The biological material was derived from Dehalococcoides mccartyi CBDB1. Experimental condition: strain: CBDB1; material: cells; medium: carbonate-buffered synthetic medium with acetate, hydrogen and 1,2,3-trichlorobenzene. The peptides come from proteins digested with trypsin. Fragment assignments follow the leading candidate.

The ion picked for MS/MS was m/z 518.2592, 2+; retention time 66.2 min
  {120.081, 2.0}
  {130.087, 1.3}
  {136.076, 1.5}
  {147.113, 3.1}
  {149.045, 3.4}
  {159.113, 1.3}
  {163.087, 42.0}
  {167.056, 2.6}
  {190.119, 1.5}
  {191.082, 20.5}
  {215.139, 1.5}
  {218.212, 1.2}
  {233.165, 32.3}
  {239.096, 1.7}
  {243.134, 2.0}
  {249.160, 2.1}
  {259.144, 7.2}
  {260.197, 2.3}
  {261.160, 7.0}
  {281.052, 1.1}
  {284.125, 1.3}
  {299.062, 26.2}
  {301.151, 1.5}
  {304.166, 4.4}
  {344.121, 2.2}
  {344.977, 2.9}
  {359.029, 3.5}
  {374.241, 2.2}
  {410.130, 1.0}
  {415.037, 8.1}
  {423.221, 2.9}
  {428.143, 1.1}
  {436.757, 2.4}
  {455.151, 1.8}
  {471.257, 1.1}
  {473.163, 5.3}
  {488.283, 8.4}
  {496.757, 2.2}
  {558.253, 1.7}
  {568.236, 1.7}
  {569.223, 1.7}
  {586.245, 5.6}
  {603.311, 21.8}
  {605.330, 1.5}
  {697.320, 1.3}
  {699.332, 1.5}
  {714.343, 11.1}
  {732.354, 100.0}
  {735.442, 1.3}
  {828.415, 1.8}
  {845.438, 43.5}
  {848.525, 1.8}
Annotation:
147.11 y1
260.20 y2
374.24 y3
488.28 y4
603.31 y5
732.35 y6
845.44 y7
423.22 y7++
191.08 b1
304.17 b2
130.09 y1-NH3
471.26 y4-NH3
714.34 y6-H2O
828.42 y7-NH3
163.09 a1
215.14 internal IE-CO
243.13 internal IE
344.12 internal DNN
473.16 internal EDNN
120.08 F immonium
Peptide: [Carbamyl]-FIEDNNIK
How sure: strong
Also possible: nothing close
Mods: carbamylation on the N-terminus
Elemental formula: C45H70N12O16
Calculated mass: 1034.5033 Da
Precursor error: +0.6 ppm
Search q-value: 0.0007
Protein's organism: Dehalococcoides mccartyi